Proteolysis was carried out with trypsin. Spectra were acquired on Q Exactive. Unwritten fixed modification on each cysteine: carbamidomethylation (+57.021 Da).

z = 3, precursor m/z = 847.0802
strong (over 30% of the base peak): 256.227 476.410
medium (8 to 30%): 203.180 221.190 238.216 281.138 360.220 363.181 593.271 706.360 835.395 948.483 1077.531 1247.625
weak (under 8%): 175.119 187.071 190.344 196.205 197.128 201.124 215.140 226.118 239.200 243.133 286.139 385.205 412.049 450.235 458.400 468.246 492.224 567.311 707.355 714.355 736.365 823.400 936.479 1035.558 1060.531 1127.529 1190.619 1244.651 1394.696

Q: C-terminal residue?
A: Arginine, written R.

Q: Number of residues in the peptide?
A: Peptide length = 23 residues.

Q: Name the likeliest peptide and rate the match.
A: EGVVTVEESNTFGLELELTEGMR - 99%

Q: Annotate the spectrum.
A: 175.119 is y1 | 187.071 is b2 | 286.139 is b3 | 363.181 is y3 | 385.205 is b4 | 468.246 is b5-H2O | 492.224 is y4 | 567.311 is b6-H2O | 593.271 is y5 | 706.360 is y6 | 835.395 is y7 | 948.483 is y8 | 1077.531 is y9 | 1190.619 is y10 | 1247.625 is y11 | 1394.696 is y12

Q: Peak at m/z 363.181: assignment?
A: The ion y3 gives the peak at m/z 363.181; it corresponds to the last 3 residues (GMR), charge 1+.

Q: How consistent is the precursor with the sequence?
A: The theoretical value, m/z 847.0793, yields a relative error of +1.1 ppm.

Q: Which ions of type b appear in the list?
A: b2, b3 and b4.

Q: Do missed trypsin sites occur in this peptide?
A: The peptide contains none.